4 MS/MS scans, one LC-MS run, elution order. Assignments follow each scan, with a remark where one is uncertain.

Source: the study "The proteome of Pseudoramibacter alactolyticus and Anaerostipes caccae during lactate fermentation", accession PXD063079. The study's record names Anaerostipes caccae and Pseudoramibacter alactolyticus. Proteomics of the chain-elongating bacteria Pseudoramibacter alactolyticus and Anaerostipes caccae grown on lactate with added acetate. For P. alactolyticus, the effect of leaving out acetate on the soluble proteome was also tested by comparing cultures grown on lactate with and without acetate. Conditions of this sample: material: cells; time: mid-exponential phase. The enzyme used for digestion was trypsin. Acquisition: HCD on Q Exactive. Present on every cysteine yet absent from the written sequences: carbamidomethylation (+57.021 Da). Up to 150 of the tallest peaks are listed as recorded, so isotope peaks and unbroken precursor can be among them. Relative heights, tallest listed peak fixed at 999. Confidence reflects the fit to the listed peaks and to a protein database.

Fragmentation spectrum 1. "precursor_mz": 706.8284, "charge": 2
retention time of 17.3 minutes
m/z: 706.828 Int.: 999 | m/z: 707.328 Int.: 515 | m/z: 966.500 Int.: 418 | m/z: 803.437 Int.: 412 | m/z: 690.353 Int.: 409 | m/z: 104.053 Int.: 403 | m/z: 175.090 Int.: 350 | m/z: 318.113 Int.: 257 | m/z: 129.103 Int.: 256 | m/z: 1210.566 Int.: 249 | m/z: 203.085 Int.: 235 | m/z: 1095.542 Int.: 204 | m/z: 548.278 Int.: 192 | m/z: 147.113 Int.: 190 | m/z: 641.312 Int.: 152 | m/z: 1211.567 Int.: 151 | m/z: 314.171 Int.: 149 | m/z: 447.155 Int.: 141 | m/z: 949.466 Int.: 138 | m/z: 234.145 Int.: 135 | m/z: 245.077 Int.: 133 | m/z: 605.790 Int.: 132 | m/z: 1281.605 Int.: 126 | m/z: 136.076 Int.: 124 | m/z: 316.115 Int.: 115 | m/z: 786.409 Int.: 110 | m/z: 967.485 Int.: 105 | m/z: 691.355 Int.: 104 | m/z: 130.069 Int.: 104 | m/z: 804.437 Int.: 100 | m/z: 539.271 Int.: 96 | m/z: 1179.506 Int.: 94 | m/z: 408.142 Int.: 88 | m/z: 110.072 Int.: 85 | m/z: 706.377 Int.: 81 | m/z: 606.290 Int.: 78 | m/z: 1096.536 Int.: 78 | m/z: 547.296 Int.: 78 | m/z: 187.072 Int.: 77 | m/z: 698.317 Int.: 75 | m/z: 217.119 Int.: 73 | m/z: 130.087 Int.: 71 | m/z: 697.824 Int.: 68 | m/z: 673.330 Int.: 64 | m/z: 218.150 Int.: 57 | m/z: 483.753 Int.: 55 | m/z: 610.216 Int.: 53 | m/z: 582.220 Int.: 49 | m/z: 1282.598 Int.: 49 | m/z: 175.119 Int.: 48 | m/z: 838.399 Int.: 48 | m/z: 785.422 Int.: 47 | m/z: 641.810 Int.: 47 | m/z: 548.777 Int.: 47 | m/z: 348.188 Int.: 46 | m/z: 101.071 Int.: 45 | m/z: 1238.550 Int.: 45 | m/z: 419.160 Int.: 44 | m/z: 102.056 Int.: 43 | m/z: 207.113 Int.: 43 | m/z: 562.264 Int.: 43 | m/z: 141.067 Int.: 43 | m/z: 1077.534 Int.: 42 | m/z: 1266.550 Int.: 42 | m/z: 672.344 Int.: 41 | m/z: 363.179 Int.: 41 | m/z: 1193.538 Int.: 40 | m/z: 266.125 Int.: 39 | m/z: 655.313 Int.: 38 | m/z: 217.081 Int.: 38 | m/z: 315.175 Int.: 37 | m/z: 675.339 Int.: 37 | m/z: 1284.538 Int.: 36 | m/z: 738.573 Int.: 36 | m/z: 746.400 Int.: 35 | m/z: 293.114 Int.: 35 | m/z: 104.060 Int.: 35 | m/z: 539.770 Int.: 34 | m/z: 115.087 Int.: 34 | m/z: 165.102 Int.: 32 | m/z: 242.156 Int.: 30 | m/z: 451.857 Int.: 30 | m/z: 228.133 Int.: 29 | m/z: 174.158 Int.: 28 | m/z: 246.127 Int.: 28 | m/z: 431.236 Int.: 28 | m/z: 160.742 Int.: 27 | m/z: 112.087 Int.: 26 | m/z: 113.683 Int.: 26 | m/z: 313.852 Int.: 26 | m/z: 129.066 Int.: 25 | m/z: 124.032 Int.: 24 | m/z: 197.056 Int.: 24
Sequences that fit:
- MADEYLGRENSK	0.99
What each peak is: 706.83: precursor(2+), 707.33: precursor(2+) iso1, 966.50: y(8), 803.44: y(7), 690.35: y(6), 104.05: imm. M, 175.09: a(2), 318.11: b(3), 129.10: y(1)-H2O, 1210.57: y(10), 203.09: b(2), 1095.54: y(9), 548.28: y(9)(2+), 147.11: y(1), 641.31: y(11)(2+), 1211.57: y(10) iso1, 447.16: b(4), 949.47: y(8)-NH3, 234.15: y(2), 245.08: int DE, 605.79: y(10)(2+), 1281.61: y(11), 136.08: imm. Y, 316.12: int ADE, 786.41: y(7)-NH3, 691.36: y(6) iso1, 804.44: y(7) iso1, 539.27: y(9)-H2O(2+), 1179.51: b(10), 408.14: int DEY, 606.29: y(10)(2+) iso1, 1096.54: y(9) iso1, 187.07: int AD, 698.32: precursor-NH3(2+), 217.12: y(2)-NH3, 130.09: y(1)-NH3, 697.82: precursor-H2O(2+), 673.33: y(6)-NH3, 483.75: y(8)(2+), 610.22: b(5), 582.22: a(5), 1282.60: y(11) iso1, 785.42: y(7)-H2O, 641.81: y(11)(2+) iso1, 548.78: y(9)(2+) iso1, 348.19: y(3), 1238.55: a(11), 419.16: a(4), 102.06: imm. E, 1077.53: y(9)-H2O, 1266.55: b(11), 672.34: y(6)-H2O, 1193.54: y(10)-NH3, 217.08: int DE-CO, 293.11: int EY, 539.77: y(9)-H2O(2+) iso1, 112.09: imm. R-NH3

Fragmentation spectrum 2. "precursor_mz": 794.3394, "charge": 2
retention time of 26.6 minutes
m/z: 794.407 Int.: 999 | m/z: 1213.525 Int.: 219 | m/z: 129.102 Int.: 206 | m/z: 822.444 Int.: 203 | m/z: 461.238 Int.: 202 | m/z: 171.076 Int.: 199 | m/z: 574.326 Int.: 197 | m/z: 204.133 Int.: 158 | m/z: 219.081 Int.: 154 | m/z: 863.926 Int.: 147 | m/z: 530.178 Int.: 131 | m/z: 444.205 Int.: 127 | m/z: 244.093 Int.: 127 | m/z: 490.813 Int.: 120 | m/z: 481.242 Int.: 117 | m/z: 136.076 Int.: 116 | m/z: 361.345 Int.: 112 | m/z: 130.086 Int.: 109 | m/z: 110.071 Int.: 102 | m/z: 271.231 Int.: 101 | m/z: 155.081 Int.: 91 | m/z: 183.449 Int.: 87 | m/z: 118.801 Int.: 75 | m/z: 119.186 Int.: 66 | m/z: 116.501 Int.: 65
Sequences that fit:
- DMQDM[Oxidation]EFTIQEGK	0.80
- DM[Oxidation]QDMEFTIQEGK	0.10
Too few site-determining ions to place the modification firmly.
What each peak is for the leading candidate: 1213.53: y(10), 129.10: y(1)-H2O, 822.44: y(7), 461.24: y(4), 574.33: y(5), 204.13: y(2), 219.08: a(2), 444.21: y(4)-NH3, 244.09: int QD, 130.09: y(1)-NH3

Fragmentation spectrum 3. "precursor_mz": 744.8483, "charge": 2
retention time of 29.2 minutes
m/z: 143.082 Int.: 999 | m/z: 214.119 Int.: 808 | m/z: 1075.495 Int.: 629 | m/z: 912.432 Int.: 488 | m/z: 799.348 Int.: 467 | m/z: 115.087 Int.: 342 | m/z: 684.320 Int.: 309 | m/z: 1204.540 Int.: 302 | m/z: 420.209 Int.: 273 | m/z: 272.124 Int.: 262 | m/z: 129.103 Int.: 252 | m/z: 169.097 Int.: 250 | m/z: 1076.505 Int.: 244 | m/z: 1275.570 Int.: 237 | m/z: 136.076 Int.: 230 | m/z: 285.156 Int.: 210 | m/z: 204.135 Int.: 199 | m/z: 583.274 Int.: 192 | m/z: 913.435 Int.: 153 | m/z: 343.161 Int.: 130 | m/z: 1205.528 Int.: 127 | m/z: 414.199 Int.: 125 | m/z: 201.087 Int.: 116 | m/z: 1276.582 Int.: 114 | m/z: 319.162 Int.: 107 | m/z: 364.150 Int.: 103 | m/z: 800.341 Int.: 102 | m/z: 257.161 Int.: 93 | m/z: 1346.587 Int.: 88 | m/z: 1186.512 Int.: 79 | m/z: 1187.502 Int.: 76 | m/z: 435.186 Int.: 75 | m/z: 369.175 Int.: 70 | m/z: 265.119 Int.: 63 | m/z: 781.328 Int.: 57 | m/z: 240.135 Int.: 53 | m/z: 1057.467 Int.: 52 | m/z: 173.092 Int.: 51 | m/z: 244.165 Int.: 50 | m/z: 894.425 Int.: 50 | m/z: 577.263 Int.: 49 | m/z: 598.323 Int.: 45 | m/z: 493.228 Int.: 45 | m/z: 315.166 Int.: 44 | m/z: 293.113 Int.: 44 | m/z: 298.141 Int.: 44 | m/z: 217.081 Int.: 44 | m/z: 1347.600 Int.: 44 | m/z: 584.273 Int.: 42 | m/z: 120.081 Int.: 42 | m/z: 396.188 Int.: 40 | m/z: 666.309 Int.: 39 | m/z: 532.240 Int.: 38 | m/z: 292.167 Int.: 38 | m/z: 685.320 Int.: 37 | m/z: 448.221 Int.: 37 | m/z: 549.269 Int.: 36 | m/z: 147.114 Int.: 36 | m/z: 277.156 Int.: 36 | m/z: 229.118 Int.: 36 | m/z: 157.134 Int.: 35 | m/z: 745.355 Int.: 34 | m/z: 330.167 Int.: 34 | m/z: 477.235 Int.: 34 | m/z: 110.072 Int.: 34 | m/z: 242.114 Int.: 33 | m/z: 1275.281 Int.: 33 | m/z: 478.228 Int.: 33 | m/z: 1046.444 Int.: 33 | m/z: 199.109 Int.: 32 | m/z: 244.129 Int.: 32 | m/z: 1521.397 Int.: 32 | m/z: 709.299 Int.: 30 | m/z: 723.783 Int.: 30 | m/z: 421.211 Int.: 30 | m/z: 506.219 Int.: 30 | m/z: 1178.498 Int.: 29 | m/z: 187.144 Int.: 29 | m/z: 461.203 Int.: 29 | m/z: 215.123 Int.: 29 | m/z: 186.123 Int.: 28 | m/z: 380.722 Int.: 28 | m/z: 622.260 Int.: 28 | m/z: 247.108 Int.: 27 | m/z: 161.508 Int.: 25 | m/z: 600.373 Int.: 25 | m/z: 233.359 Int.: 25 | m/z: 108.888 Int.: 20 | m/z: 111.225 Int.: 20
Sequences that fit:
- AAAAEYLDTYTDGK	0.99
What each peak is: 143.08: b(2), 214.12: b(3), 1075.50: y(9), 912.43: y(8), 799.35: y(7), 115.09: a(2), 684.32: y(6), 1204.54: y(10), 420.21: y(4), 272.12: int AAE, 129.10: y(1)-H2O, 1076.51: y(9) iso1, 1275.57: y(11), 136.08: imm. Y, 285.16: b(4), 204.14: y(2), 583.27: y(5), 913.44: y(8) iso1, 343.16: int AAAE, 414.20: b(5), 201.09: int AE, 1276.58: y(11) iso1, 319.16: y(3), 364.15: int AEY, 257.16: a(4), 435.19: int AAEY, 265.12: int TY, 173.09: int AE-CO, 894.43: y(8)-H2O, 577.26: b(6), 493.23: int YLDT, 293.11: int EY, 217.08: int DT, 584.27: y(5) iso1, 396.19: b(5)-H2O, 666.31: y(6)-H2O, 685.32: y(6) iso1, 549.27: a(6), 147.11: y(1), 277.16: int YL, 229.12: int LD, 330.17: int LDT, 477.24: int AEYL, 421.21: y(4) iso1, 215.12: b(3) iso1, 186.12: a(3), 247.11: int TY-H2O

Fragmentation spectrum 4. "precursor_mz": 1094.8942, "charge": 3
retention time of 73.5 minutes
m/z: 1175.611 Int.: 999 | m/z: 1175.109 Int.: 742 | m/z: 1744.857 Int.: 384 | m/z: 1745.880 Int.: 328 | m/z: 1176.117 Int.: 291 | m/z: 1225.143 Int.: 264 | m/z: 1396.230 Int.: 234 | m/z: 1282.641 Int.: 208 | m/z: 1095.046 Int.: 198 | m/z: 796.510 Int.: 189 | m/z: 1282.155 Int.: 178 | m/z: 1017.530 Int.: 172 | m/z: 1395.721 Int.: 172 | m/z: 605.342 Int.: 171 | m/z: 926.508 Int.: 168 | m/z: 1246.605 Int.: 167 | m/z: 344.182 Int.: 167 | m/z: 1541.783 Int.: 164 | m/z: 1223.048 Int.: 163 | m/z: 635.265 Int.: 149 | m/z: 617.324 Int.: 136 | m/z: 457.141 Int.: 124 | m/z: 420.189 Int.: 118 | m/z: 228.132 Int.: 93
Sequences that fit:
- TVYENLDVPGLLSHPDITGMISAIENQDLK	0.60
- another sequence or form	0.40
What each peak is: 1175.61: y(22)(2+) iso1, 1175.11: y(22)(2+), 1176.12: y(22)(2+) iso2, 1396.23: y(26)(2+) iso1, 1282.16: y(24)(2+), 1017.53: y(9), 1395.72: y(26)(2+), 605.34: int PGLLSH, 1541.78: y(28)(2+), 617.32: y(5), 228.13: int NL